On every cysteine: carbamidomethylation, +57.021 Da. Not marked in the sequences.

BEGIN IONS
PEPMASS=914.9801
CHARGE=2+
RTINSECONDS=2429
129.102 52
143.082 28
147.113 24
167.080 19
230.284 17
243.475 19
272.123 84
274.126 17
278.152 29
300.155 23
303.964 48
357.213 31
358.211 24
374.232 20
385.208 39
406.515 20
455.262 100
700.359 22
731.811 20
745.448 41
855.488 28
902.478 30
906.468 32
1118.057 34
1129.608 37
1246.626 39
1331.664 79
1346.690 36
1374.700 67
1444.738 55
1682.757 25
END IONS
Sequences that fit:
  AAEILSDNIYRQPPNK	99%
Intensity explained: 65% | Bonds covered: 10 of 15 | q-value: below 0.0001 | Neutral mass: 1827.946 Da
Assignments:
129.102,y1-H2O
143.082,b2
147.113,y1
272.123,b3
357.213,a4
358.211,y3
385.208,b4
455.262,y4
700.359,b7
902.478,y7
906.468,p-NH3^2
1129.608,y9
1246.626,b11
1331.664,y11
1374.700,b12
1444.738,y12

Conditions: The specimen is from Mus musculus. The sample was digested using trypsin. Instrument used: Q Exactive HF. Fragmentation used: HCD.